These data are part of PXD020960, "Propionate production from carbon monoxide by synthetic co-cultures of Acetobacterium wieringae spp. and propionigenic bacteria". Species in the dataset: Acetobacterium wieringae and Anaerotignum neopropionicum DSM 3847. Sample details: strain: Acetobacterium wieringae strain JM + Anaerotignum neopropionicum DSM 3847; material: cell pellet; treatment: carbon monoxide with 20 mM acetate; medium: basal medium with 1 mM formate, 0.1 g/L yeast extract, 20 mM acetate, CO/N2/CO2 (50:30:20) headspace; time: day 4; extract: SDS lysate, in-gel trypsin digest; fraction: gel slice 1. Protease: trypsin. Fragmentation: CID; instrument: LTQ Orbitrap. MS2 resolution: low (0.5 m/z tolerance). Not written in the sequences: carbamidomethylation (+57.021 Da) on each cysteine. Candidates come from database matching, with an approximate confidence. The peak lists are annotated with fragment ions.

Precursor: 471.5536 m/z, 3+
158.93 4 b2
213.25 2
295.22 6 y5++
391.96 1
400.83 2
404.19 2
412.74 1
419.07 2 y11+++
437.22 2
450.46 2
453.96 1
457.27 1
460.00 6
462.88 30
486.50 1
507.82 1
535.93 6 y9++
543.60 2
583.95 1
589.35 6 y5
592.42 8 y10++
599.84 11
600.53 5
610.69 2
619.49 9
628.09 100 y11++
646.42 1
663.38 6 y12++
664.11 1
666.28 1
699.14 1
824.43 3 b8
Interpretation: SAAIHDDNPDMVK
Confidence in the match: 0.99
Modifications: none
Chemical formula: C58H93N17O22S
Calculated mass: 1411.6402 Da
Cleavages seen: 5 of 12
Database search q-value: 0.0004
Source protein: UDP-N-acetylmuramate--L-alanine ligase (murC, A0ABY6HFR0)
Species: Acetobacterium wieringae
Termini: one end was not made by the enzyme
Residues whose order the peaks leave open: H5-N8, P9-K13